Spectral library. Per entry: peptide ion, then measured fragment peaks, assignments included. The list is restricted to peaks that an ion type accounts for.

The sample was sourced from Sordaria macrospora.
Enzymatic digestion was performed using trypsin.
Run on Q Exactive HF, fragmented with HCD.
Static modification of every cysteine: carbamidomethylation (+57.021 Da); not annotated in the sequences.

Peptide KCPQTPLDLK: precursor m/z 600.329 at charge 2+
(84.082; 64) [Imm-K-NH3]
(86.097; 20) [Imm-L/I]
(101.108; 2) [a1]
(129.103; 100) [y1-H2O]
(130.087; 11) [y1-NH3]
(133.044; 11) [Imm-C(cam)]
(147.113; 29) [y1]
(198.124; 1) [internal PQ-CO]
(226.120; 13) [internal PQ]
(242.187; 1) [y2-H2O]
(260.197; 29) [y2]
(271.123; 13) [b2-H2O]
(272.106; 14) [b2-NH3]
(289.133; 24) [b2]
(326.172; 12) [internal PLD]
(327.167; 14) [internal PQT]
(375.227; 5) [y3]
(427.220; 7) [internal TPLD]
(439.255; 2) [internal PLDL]
(487.197; 1) [internal CPQT]
(536.274; 1) [y9++]
(585.363; 27) [y5]
(598.267; 2) [b5-NH3]
(652.334; 13) [internal PQTPLD]
(668.404; 2) [y6-H2O]
(686.410; 10) [y6]
(797.440; 2) [y7-NH3]
(893.508; 2) [y8-H2O]
(911.520; 40) [y8]
(940.459; 8) [b8]
(1071.545; 6) [y9]
Confidence: very high, 99%

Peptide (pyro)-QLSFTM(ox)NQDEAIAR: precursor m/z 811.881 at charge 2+
(120.081; 100) [Imm-F]
(158.093; 4) [y1-NH3]
(175.119; 35) [y1]
(197.129; 3) [a2]
(207.114; 25) [b2-H2O]
(225.125; 3) [b2]
(229.130; 6) [y2-NH3]
(231.114; 4) [internal FT-H2O]
(235.108; 5) [internal SF]
(246.157; 58) [y2]
(249.091; 12) [internal TM(ox)]
(249.124; 11) [internal FT]
(294.143; 4) [b3-H2O]
(312.155; 12) [b3]
(318.146; 17) [internal SFT-H2O]
(336.156; 5) [internal SFT]
(359.241; 22) [y3]
(363.136; 3) [internal TM(ox)N]
(430.277; 27) [y4]
(459.225; 3) [b4]
(542.259; 23) [b5-H2O]
(559.320; 31) [y5]
(560.274; 14) [b5]
(674.349; 42) [y6]
(785.380; 6) [y7-NH3]
(802.407; 28) [y7]
(899.423; 11) [y8-NH3]
(916.446; 75) [y8]
(999.487; 32) [y9-CH4SO]
(1046.458; 4) [y9-NH3]
(1063.484; 19) [y9]
(1100.537; 25) [y10-CH4SO]
(1164.532; 19) [y10]
Confidence: very high, 99%